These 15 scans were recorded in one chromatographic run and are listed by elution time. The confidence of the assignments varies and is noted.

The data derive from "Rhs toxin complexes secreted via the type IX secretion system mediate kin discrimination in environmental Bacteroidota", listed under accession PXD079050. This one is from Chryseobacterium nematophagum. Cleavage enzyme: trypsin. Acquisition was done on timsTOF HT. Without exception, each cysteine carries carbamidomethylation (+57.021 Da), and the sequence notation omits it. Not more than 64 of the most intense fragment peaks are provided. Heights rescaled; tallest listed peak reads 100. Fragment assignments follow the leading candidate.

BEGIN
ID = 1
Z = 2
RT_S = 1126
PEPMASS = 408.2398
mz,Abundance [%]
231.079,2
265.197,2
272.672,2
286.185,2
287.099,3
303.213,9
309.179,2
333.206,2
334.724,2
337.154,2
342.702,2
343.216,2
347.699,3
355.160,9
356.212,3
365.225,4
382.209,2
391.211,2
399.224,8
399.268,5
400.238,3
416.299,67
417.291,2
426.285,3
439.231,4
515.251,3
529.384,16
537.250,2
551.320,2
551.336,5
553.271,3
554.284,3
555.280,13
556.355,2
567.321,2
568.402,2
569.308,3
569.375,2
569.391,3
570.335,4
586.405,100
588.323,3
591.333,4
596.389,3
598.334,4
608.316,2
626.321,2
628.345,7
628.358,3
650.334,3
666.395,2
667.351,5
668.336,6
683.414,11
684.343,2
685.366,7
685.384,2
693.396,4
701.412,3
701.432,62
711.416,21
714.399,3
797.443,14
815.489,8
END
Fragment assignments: nothing assigned
Proposed peptide: none found

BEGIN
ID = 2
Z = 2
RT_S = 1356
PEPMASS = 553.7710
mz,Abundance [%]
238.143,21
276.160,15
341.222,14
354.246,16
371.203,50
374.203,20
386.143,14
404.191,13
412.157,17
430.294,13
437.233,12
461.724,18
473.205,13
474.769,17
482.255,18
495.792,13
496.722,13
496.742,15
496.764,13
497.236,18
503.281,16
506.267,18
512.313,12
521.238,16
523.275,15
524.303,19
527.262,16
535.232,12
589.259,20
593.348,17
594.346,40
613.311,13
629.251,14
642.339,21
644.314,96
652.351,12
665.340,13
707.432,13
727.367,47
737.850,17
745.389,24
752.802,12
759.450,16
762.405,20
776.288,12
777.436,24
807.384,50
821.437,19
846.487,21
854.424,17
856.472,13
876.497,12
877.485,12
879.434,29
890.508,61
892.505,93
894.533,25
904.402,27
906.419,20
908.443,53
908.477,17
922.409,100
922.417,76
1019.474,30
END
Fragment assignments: {"y7": 922.409, "y5": 644.314, "y6": 807.384, "y3": 371.203, "y7-H2O": 904.402, "y6²⁺": 404.191}
Proposed peptide: AIDYCISHK (75%)

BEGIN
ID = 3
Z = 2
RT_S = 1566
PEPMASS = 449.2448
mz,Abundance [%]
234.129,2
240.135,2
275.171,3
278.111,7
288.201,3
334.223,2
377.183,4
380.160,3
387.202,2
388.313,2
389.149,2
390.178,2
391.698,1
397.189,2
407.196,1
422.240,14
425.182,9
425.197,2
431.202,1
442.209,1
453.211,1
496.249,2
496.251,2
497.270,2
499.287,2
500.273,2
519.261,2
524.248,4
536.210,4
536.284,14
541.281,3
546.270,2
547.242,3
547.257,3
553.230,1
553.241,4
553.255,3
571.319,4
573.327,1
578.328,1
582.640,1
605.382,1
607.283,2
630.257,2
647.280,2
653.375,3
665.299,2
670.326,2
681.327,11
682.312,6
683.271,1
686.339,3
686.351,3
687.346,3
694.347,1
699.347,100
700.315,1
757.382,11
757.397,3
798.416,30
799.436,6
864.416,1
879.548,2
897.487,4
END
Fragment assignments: {"y5": 699.347, "y6": 798.416, "y4": 536.284, "y3": 422.240, "int. YNF": 425.182, "int. VYNF": 524.248, "int. VYN": 377.183, "prec": 897.487, "int. YNFQ": 553.241, "y2": 275.171, "y4-NH3": 519.261, "int. NFQ": 390.178}
Proposed peptide: VVYNFQK (95%)
Calculated monoisotopic mass: 896.4756 Da | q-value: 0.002

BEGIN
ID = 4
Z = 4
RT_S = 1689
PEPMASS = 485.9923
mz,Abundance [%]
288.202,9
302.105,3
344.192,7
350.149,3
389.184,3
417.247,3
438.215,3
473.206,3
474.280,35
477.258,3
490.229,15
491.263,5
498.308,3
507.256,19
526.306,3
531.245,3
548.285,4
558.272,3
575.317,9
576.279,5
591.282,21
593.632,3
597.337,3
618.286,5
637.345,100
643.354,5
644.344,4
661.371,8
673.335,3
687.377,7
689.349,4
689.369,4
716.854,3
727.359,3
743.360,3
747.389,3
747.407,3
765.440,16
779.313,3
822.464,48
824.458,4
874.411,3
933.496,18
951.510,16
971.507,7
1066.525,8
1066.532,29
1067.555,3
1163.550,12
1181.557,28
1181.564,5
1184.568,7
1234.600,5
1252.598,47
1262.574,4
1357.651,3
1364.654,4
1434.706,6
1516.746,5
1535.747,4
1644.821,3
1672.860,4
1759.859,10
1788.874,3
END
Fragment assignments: nothing assigned
Proposed peptide: no peptide assigned

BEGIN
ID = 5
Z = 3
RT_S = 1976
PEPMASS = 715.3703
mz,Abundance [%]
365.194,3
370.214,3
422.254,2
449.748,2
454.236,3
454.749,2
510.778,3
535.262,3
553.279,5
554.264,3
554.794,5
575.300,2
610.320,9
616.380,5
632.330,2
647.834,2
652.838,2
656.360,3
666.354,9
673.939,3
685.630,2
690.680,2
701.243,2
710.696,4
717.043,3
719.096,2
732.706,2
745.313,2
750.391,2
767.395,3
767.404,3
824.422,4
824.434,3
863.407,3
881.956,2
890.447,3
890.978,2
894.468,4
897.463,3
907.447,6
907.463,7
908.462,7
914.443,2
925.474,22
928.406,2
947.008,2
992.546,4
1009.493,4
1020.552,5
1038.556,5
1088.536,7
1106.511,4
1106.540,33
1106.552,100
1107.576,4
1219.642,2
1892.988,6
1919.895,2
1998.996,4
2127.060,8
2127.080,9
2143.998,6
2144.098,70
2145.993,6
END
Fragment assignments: nothing assigned
Proposed peptide: no confident match
Seems to contain ions of: NHLTSLTGTLPNYDNNKLK, charge 3, m/z 715.04; its peaks: b3 365.194, y5 616.380, b6 666.354, b7 767.404, b8 824.422, y7 894.468, b9 925.474, b10 1038.556

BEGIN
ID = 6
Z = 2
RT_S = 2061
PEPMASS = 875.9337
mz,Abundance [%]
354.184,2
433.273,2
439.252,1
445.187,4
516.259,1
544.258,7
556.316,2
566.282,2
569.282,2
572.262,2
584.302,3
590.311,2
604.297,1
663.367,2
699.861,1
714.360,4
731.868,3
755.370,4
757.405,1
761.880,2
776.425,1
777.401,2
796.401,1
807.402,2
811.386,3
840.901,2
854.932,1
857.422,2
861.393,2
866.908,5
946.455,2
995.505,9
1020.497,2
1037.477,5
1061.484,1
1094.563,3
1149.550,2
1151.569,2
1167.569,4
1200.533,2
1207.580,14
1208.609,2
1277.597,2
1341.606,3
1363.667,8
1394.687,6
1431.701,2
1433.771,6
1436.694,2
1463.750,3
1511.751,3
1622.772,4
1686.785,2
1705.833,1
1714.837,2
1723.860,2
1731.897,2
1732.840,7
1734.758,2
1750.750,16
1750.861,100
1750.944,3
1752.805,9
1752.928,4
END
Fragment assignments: {"y9": 995.505, "y13": 1433.771, "y10": 1094.563, "y5-NH3": 584.302}
Proposed peptide: STEPEIVPAPEPVEEK (50%)

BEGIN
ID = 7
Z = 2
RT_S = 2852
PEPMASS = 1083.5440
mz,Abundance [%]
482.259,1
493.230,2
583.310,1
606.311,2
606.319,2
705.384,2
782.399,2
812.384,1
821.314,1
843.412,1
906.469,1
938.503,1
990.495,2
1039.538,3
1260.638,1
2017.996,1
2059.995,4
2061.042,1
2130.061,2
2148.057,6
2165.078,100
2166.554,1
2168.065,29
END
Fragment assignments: {"prec": 2165.078, "y10": 1039.538, "y7": 782.399, "b4": 493.230, "b5": 606.311, "b6": 705.384, "b8": 906.469, "y5": 583.310, "y4": 482.259, "y9": 938.503}
Proposed peptide: IYTDLVNSGYTGVQATYTAK via the M+1 peak (90%)
Calculated monoisotopic mass: 2164.0688 Da

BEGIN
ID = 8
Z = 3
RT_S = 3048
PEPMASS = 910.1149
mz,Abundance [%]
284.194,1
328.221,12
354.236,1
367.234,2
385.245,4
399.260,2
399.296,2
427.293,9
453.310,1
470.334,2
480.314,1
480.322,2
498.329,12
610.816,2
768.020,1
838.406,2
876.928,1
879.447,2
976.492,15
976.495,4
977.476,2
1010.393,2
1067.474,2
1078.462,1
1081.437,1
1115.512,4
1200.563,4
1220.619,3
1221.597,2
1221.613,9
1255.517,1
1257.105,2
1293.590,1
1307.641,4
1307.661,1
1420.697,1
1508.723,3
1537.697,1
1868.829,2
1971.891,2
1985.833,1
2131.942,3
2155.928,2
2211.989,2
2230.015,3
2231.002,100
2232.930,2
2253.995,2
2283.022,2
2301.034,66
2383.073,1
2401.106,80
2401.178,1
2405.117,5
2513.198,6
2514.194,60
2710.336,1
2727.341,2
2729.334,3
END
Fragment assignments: nothing assigned
Proposed peptide: none found
Seems to contain ions of: TLIVAPYTTHCYSPFPTQCLMVK, charge 3, m/z 909.78; its peaks: b3 328.221, b4 427.293, b5 498.329, y7 879.447, y8 976.495, y10 1220.619, y11 1307.641, b12 1420.697, y18 2230.015, y21 2513.198

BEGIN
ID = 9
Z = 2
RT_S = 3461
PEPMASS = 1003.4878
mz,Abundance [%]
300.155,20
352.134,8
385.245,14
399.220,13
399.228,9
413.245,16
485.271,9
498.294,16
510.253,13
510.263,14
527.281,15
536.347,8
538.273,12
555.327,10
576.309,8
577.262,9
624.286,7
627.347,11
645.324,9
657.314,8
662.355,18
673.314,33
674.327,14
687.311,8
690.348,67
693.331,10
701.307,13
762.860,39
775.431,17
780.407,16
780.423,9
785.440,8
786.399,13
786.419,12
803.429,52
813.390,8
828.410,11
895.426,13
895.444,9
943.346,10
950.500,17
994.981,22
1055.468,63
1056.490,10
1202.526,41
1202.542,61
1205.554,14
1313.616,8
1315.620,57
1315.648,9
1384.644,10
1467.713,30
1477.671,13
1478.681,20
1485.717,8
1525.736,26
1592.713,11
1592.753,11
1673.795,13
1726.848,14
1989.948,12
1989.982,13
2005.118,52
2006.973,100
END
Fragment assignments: nothing assigned
Proposed peptide: not identified
Seems to contain ions of: LGEINYIFCDDEYLLK, charge 2, m/z 1002.99; its peaks: b3 300.155, b5 527.281, y4 536.347, b6 690.348, b7 803.429, y7 895.444, b8 950.500, y8 1055.468, y9 1202.542, y10 1315.620, y11 1478.681

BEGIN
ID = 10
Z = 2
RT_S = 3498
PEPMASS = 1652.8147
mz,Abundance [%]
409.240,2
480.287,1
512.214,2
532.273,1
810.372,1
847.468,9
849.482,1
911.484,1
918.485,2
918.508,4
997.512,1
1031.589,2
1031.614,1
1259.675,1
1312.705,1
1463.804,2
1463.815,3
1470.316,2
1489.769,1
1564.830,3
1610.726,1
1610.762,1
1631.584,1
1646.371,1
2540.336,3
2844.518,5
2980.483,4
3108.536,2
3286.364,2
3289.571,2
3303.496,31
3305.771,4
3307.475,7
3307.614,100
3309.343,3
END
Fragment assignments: {"y8": 847.468, "y9": 918.508, "y15": 1564.830, "y10": 1031.589, "y3": 409.240, "y14": 1463.804, "y4": 480.287, "y29²⁺": 1489.769, "b7": 810.372}
Proposed peptide: YYPSLADAVDGTNEIMTPATYIAPNGVAYVK (90%)
Calculated monoisotopic mass: 3303.6009 Da | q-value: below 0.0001

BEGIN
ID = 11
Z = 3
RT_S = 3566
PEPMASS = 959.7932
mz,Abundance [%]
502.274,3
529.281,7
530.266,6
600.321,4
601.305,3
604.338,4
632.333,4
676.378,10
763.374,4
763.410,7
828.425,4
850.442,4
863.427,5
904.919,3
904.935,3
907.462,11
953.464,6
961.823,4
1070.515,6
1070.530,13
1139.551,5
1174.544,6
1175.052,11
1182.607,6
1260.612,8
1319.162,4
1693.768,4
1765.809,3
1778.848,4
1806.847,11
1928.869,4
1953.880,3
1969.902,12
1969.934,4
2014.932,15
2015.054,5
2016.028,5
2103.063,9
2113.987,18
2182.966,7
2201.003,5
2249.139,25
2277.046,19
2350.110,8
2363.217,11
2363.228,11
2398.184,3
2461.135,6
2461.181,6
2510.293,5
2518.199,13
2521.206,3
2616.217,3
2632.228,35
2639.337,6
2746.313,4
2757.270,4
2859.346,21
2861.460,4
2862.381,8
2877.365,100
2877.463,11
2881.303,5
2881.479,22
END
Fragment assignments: nothing assigned
Proposed peptide: no confident match
Seems to contain ions of: MLNGLAYVSYHTNDNLYGSSPYGALR, charge 3, m/z 959.46; its peaks: b5 529.281, b6 600.321, y6 676.378, y7 763.410, y8 850.442, y9 907.462, y10 1070.530, b15 1693.768, b16 1806.847, b17 1969.902, y18 2014.932, y19 2113.987, b20 2201.003, y20 2277.046, y22 2461.181, y23 2518.199, y24 2632.228

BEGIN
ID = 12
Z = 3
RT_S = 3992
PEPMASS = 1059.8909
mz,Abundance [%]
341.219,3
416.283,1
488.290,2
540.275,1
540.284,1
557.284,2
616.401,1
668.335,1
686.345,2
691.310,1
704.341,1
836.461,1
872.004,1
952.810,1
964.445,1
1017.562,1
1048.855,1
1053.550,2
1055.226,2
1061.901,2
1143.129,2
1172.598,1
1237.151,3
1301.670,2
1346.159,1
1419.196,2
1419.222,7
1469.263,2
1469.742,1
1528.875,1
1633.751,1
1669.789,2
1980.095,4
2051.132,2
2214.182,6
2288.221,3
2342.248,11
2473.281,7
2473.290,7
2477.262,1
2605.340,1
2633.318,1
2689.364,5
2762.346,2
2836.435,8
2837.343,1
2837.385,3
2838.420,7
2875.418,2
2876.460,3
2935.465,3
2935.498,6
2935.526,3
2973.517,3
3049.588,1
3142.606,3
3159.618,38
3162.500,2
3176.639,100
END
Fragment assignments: nothing assigned
Proposed peptide: no reliable match
Seems to contain ions of: QLVFSEMGAYATHNVSNIKLENNSIIVGK, charge 3, m/z 1059.56; its peaks: b3 341.219, b4 488.290, y6 616.401, y14 1528.875, y18 1980.095, y19 2051.132, y20 2214.182, y22 2342.248, y23 2473.290, y25 2689.364, y26 2836.435, y27 2935.498, b27 2973.517

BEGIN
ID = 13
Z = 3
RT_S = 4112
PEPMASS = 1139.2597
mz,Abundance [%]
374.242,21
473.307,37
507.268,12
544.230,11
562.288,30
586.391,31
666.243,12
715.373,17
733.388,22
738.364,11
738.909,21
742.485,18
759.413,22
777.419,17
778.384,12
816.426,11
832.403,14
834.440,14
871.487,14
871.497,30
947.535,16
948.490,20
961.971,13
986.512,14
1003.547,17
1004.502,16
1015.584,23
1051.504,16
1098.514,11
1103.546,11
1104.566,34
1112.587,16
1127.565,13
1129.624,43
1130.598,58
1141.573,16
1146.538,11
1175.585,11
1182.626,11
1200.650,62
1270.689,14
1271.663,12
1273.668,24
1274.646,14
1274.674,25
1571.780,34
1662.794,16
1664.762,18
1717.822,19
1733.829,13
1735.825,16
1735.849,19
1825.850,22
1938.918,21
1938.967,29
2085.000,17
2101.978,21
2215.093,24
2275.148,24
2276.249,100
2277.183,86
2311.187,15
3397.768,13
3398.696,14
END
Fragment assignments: nothing assigned
Proposed peptide: not identified
Seems to contain ions of: VFSQTGLTNGVAVNNCYLYLANGTDGVIVLNK, charge 3, m/z 1138.92; its peaks: y3 374.242, y4 473.307, y5 586.391, b7 733.388, y7 742.485, b8 834.440, y10 1015.584, b11 1104.566, y11 1129.624, b13 1274.674, b16 1662.794, b17 1825.850, b20 2215.093, y21 2311.187

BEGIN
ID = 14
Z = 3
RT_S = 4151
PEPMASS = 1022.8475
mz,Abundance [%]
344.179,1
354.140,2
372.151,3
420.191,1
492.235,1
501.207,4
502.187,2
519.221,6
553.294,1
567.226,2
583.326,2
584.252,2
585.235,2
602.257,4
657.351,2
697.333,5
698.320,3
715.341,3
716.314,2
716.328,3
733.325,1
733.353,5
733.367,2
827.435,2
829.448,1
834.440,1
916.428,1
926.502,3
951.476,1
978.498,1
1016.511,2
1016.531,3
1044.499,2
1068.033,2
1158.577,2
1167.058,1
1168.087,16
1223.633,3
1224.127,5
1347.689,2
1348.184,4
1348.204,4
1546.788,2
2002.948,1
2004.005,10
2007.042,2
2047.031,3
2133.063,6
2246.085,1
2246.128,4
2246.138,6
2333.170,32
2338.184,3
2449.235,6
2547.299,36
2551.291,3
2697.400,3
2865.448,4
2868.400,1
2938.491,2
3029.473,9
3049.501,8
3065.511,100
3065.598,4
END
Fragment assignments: nothing assigned
Proposed peptide: no reliable match
Seems to contain ions of: EAGNFTISLEGTEGLFSNGQAIYLYDKK, charge 3, m/z 1022.51; its peaks: b4 372.151, b5 519.221, y4 553.294, b7 733.353, y6 829.448, y13 1546.788, y18 2004.005, y19 2133.063, y20 2246.138, y21 2333.170, y23 2547.299, y26 2865.448

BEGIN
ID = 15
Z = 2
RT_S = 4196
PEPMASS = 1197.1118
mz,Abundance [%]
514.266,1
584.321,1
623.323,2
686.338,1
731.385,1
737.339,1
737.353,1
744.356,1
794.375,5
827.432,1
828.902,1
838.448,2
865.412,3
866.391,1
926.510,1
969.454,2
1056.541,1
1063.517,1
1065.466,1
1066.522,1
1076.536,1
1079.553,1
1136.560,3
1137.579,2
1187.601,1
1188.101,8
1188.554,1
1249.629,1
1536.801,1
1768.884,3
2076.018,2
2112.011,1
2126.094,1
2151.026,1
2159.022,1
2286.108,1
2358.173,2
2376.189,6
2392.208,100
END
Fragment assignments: nothing assigned
Proposed peptide: unidentified
Seems to contain ions of: QLGGSATAGLEASLGTLAGNFDSVR, charge 2, m/z 1196.61; its peaks: b6 514.266, y6 737.353, y7 794.375, y8 865.412, y10 1079.553